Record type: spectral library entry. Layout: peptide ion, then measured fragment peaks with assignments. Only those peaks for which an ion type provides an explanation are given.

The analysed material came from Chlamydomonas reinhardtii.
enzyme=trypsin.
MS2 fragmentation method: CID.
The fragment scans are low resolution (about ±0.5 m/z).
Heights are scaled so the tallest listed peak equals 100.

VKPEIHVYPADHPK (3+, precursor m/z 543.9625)
228.24; 3 "b2"
483.98; 4 "b8++"
511.06; 2 "y13+++"
664.29; 7 "y6"
665.32; 2 "y6 isotope"
693.00; 5 "y12-H2O++"
702.14; 100 "y12++"
827.36; 3 "y7"
828.45; 1 "y7 isotope"
Assignment confidence: 99%

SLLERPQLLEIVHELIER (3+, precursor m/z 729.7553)
398.82; 24 "y6++"
448.59; 12 "y7++"
469.68; 11 "b8++"
525.86; 10 "b9++"
530.48; 28 "y4"
590.54; 34 "b10++"
591.27; 20 "b15+++"
599.47; 12 "b5"
641.49; 10 "y5-H2O"
647.21; 17 "b11++"
659.52; 54 "y5"
660.52; 23 "y5 isotope"
764.89; 11 "b13++"
796.50; 100 "y6"
797.47; 45 "y6 isotope"
829.74; 38 "b14++"
885.97; 11 "b15++"
895.56; 40 "y7"
896.55; 22 "y7 isotope"
937.68; 31 "b8 or y15++"
994.38; 46 "y16++"
1007.37; 19 "b17++"
1008.52; 27 "y8"
1009.61; 10 "y8 isotope"
1050.67; 11 "b9 or y17++"
1137.66; 15 "y9"
1138.66; 10 "y9 isotope"
1179.72; 37 "b10"
1180.70; 27 "b10 isotope"
1292.82; 17 "b11"
1293.78; 13 "b11 isotope"
1391.85; 25 "b12"
1392.84; 19 "b12 isotope"
Assignment confidence: 99%

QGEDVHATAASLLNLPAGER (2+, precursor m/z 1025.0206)
529.32; 60 "y5"
530.27; 15 "y5 isotope"
642.42; 21 "y6"
649.31; 26 "b6-NH3"
720.35; 22 "b7-NH3"
756.47; 35 "y7"
757.49; 13 "y7 isotope"
761.17; 24 "y15++ or b15++"
810.72; 51 "y16++"
821.44; 16 "b8-NH3"
869.56; 36 "y8"
870.57; 17 "y8 isotope"
891.32; 63 "b9-H2O"
892.28; 41 "b9-H2O isotope"
962.48; 13 "b10-H2O"
963.45; 29 "b10-NH3"
964.46; 12 "b10-NH3 isotope"
982.64; 20 "y9"
1016.34; 100 "prec-H2O++"
1069.67; 39 "y10"
1070.67; 22 "y10 isotope"
1140.68; 36 "y11"
1141.67; 27 "y11 isotope"
1211.70; 29 "y12"
1212.69; 22 "y12 isotope"
1276.71; 24 "b13-NH3"
1277.70; 13 "b13-NH3 isotope"
1312.77; 45 "y13"
1313.77; 41 "y13 isotope"
1383.80; 37 "y14"
1384.79; 32 "y14 isotope"
1390.69; 19 "b14-NH3"
1391.74; 13 "b14-NH3 isotope"
1520.86; 25 "y15 or b15"
1619.90; 13 "y16"
1620.89; 12 "y16 isotope"
Assignment confidence: 99%

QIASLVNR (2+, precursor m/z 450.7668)
289.20; 6 "y2"
383.25; 4 "b4-NH3"
388.28; 10 "y3"
389.19; 2 "y3 isotope"
441.89; 100 "prec-H2O++"
496.23; 4 "b5-NH3"
501.26; 7 "y4"
502.32; 2 "y4 isotope"
588.29; 4 "y5"
589.33; 1 "y5 isotope"
595.28; 5 "b6-NH3"
596.31; 2 "b6-NH3 isotope"
659.32; 7 "y6"
660.27; 2 "y6 isotope"
Assignment confidence: 99%